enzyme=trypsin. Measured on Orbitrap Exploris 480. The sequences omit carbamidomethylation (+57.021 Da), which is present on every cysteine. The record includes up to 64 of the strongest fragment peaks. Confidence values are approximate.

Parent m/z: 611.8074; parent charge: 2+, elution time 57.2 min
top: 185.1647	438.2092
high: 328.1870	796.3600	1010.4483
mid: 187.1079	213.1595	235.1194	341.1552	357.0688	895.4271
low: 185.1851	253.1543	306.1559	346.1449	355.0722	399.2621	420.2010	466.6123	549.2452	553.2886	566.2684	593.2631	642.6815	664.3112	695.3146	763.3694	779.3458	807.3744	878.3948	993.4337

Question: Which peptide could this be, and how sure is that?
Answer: LVDVTEQPHAN
Confidence: 0.99
Competing matches: none close

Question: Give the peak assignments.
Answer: 185.1647 [a2], 213.1595 [b2], 235.1194 [int(PH)], 306.1559 [int(PHA)], 328.1870 [b3], 341.1552 [y3], 420.2010 [y4-H2O], 438.2092 [y4], 549.2452 [y5-NH3], 566.2684 [y5], 695.3146 [y6], 796.3600 [y7], 878.3948 [y8-NH3], 895.4271 [y8], 993.4337 [y9-NH3], 1010.4483 [y9]

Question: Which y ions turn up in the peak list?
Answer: y3, y4, y5, y6, y7, y8 and y9.

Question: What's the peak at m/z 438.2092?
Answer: That's y4 at m/z 438.2092, in other words the last 4 residues (PHAN), charge 1+.